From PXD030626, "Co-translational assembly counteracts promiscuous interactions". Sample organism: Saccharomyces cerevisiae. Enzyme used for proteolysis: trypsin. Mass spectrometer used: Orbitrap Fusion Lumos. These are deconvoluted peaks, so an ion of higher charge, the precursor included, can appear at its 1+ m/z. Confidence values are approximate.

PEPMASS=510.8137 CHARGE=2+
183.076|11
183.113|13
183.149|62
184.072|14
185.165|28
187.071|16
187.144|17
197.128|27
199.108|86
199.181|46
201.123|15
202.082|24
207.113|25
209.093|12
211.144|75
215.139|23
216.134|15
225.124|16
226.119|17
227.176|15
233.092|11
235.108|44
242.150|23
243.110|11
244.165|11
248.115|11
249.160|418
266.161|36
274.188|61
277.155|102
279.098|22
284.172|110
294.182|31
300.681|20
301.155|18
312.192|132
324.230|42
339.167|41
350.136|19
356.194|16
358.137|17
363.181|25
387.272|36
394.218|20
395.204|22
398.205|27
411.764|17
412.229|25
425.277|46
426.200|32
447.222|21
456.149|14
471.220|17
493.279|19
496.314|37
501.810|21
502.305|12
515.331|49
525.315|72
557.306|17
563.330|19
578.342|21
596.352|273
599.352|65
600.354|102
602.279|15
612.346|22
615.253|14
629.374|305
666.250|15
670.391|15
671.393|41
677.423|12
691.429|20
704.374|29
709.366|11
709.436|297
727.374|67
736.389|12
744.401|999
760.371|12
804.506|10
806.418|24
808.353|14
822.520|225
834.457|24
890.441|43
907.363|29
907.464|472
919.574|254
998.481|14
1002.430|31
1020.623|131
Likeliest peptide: TPLLAIQHK
Confidence in the match: confident
Theoretical neutral mass: 1019.6128 Da | Source protein: Resistance to glucose repression protein 1 (REG1, Q00816) | Residues: 514-522 | Species: Saccharomyces cerevisiae
Ions assigned: b(2) (199.108), y(2)-H2O (266.161), y(2) (284.172), b(3)-H2O (294.182), b(3) (312.192), internal-PLL (324.230), y(3)-H2O (394.218), y(3)-NH3 (395.204), y(7)(2+) (411.764), y(3) (412.229), b(4) (425.277), b(5) (496.314), prec-H2O(2+) (501.810), prec-NH3(2+) (502.305), y(4) (525.315), y(5) (596.352), y(6) (709.436), y(7) (822.520), y(8) (919.574), prec (1020.623)